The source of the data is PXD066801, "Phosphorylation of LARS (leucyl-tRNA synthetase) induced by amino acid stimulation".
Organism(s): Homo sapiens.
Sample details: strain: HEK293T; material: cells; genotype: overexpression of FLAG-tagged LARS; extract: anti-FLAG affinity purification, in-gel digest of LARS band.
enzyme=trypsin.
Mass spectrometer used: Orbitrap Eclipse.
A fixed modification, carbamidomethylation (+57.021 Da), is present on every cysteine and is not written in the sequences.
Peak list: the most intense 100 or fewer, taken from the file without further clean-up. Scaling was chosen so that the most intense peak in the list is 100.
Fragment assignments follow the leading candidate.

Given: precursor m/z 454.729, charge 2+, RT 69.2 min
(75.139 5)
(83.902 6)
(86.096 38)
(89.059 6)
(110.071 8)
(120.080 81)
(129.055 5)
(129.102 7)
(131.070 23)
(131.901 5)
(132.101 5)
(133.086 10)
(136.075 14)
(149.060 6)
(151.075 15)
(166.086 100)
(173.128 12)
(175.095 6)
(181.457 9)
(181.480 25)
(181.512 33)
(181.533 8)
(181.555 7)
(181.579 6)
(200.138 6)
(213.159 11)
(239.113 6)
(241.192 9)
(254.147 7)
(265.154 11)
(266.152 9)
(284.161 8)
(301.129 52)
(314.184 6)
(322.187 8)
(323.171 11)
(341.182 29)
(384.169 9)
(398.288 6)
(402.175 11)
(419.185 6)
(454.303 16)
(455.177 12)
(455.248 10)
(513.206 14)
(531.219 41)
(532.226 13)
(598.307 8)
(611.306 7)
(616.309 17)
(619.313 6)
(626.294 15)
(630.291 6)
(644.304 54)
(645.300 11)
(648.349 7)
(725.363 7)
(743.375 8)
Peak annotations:
- 166.086: y1
- 265.154: y2
- 301.129: b2
- 402.175: b3
- 531.219: b4
- 644.304: b5
- 743.375: b6
- 384.169: b3-18
- 513.206: b4-18
- 626.294: b5-18
- 725.363: b6-18
- 616.309: a5
- 213.159: IV internal
- 239.113: HT internal
- 86.096: Imm-L/I
- 110.071: Imm-H
- 120.080: Imm-F
- 136.075: Imm-Y
- 532.226: b4 13C
Likeliest peptide: YHTEIVF
Certainty: fairly confident
Chemical formula: C44H61N9O12
Monoisotopic mass: 907.4440 Da
Bonds covered: 5 of 6
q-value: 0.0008
Organism: Homo sapiens
Precursor neutral mass: 907.443 Da
Residues whose order the peaks leave open: Y1-H2